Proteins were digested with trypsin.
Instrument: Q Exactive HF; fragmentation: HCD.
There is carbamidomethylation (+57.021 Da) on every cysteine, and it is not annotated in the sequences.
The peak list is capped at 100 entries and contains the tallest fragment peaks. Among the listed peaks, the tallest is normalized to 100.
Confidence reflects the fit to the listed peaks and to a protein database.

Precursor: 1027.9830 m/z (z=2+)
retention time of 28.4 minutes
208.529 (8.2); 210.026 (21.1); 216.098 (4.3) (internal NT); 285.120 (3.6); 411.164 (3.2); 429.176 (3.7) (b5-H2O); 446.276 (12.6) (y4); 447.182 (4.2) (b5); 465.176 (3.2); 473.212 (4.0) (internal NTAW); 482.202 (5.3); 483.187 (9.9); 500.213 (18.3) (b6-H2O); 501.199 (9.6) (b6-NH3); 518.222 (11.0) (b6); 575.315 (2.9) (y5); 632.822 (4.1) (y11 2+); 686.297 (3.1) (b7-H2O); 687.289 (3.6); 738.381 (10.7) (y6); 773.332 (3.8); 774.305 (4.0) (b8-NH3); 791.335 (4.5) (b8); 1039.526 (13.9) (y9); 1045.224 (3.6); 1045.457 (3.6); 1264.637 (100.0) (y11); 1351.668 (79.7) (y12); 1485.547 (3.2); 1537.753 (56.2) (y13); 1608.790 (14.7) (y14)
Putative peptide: SGSNTAWSPQGMIYEGLTR (confidence 90%)
Molecular formula: C88H135N25O30S | Monoisotopic mass: 2053.9527 Da | Precursor error: -0.6 ppm | Bond coverage: 8 of 18 | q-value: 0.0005